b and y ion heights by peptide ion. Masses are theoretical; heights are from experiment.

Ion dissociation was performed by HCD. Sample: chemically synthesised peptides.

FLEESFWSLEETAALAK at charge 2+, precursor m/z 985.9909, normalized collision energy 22
1710.822 14% y15
1640.748 3% b14
1581.780 19% y14
1452.737 34% y13
1397.626 3% b11
1365.705 36% y12
1218.636 89% y11
1139.541 7% b9
1032.557 100% y10
1026.457 10% b8
945.525 28% y9
939.425 32% b7
912.457 3% y16^2+
855.915 20% y15^2+
832.441 41% y8
753.345 24% b6
703.398 13% y7
606.277 23% b5
574.356 10% y6
519.245 23% b4
473.308 8% y5
402.271 12% y4
390.202 17% b3
331.234 15% y3
261.160 17% b2
218.150 21% y2
147.113 9% y1

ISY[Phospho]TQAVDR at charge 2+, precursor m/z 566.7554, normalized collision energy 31
1019.419 100% y8
932.387 55% y7
744.296 2% b6
689.358 50% y6
673.259 1% b5
588.310 21% y5
545.201 3% b4
510.213 26% y8^2+
460.251 32% y4
444.153 5% b3
389.214 16% y3
290.146 16% y2
201.123 18% b2
175.119 20% y1

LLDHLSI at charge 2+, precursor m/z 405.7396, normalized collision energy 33
697.388 51% y6
679.377 28% b6
592.345 22% b5
584.304 50% y5
479.261 100% b4
469.277 22% y4
227.175 15% b2
219.134 37% y2
132.102 52% y1
110.071 67% imm(H)

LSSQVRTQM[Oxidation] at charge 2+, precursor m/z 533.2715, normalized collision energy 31
952.452 65% y8
900.490 20% b8
865.420 100% y7
778.388 30% y6
772.431 6% b7
671.383 12% b6
650.329 76% y5
551.261 61% y4
515.282 6% b5
476.729 8% y8^2+
433.213 19% y7^2+
416.214 10% b4
395.159 9% y3
389.697 6% y6^2+
294.112 6% y2
201.123 56% b2
166.053 42% y1

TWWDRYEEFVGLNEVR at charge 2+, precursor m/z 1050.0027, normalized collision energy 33
1469.648 6% b11
1354.664 19% y11
1313.559 8% b9
1191.600 17% y10
1166.490 22% b8
1062.558 22% y9
1037.448 8% b7
933.515 24% y8
786.447 7% y7
755.886 100% y12^2+
745.342 8% b5
687.378 20% y6
517.273 5% y4
403.230 6% y3
288.134 23% b2
274.187 55% y2
175.119 54% y1

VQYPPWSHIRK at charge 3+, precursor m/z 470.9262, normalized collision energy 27
1020.574 5% y8
923.521 32% y7
826.468 4% y6
656.352 4% y10^2+
640.389 6% y5
592.322 61% y9^2+
553.357 3% y4
510.791 100% y8^2+
462.264 24% y7^2+
416.298 1% y3
413.738 2% y6^2+
391.198 3% b3
303.214 2% y2
228.134 33% b2
147.113 1% y1

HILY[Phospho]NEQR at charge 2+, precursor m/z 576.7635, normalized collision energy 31
1015.461 36% y7
902.377 100% y6
850.349 5% b6
789.293 16% y5
721.307 1% b5
508.234 2% y7^2+
432.220 1% y3
364.234 5% b3
303.178 13% y2
251.150 41% b2
175.119 12% y1

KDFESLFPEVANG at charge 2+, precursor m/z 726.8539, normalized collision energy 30
1263.626 18% b11
1192.589 22% b10
1093.520 63% b9
964.477 4% b8
867.425 100% b7
733.352 13% y7
720.356 31% b6
632.316 2% b11^2+
607.272 5% b5
596.798 8% b10^2+
586.283 54% y6
547.264 9% b9^2+
520.240 9% b4
482.742 6% b8^2+
434.216 2% b7^2+
391.198 11% b3
360.188 8% y4
261.119 16% y3
244.129 6% b2
190.082 38% y2

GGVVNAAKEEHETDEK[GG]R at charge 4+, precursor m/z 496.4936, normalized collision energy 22
835.890 2% y13^2+
778.869 2% y12^2+
762.374 1% y5
743.350 1% y11^2+
707.831 1% y10^2+
642.649 5% y16^3+
623.641 51% y15^3+
590.619 100% y14^3+
557.596 20% y13^3+
519.581 2% y12^3+
417.257 1% y2
313.187 1% b4
214.119 6% b3
115.050 6% b2

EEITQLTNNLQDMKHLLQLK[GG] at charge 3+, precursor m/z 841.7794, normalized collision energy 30
1367.746 5% y10
1239.688 9% y9
1133.123 10% y18^2+
1124.661 10% y8
1076.581 36% y17^2+
1026.057 16% y16^2+
993.620 7% y7
962.028 47% y15^2+
905.486 52% y14^2+
865.525 14% y6
854.962 15% y13^2+
797.940 7% y12^2+
728.466 5% y5
714.367 4% b6
684.377 5% y10^2+
615.382 13% y4
601.283 8% b5
502.298 13% y3
473.224 7% b4
374.240 44% y2
372.177 19% b3
261.156 46% y1
259.092 100% b2